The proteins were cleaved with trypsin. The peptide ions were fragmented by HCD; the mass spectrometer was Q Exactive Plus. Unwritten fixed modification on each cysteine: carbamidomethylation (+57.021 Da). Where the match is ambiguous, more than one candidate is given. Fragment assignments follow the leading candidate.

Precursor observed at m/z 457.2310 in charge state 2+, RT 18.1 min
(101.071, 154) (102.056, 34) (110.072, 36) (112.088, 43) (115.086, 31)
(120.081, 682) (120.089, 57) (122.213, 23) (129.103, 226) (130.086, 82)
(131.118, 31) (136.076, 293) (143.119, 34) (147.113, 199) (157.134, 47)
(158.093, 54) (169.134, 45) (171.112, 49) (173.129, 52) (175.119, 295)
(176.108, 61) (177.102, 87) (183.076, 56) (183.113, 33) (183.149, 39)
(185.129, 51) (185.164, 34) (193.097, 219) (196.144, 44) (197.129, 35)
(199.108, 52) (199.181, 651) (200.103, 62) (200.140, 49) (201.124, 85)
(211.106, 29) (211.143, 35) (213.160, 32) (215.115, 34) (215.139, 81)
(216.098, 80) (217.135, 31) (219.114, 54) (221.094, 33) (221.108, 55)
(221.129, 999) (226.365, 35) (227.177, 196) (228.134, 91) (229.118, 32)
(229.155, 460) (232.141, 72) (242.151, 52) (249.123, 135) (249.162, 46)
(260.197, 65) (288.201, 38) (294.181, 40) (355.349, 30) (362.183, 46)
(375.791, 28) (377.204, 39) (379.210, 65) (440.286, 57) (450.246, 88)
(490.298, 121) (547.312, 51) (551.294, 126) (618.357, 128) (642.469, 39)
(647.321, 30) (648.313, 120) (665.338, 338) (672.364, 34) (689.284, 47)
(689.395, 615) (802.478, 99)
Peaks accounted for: 175.119 (y1 +R), 232.141 (y2 +G), 379.210 (y3 +F), 450.246 (y4 +A), 551.294 (y5 +T), 665.338 (y6 +N), 249.123 (b2 +TF), 158.093 (y1-17), 215.115 (y2-17), 362.183 (y3-17), 647.321 (y6-18), 648.313 (y6-17), 221.129 (a2), 112.088 (immonium R-17), 120.081 (immonium F)
Peptide call: TFNTAFGR - high, 99%
Modifications: none
Molecular formula: C41H60N12O12
Theoretical neutral mass: 912.4454 Da
Mass error: +2.3 ppm
Intensity explained: 35%
Measured neutral mass: 912.447 Da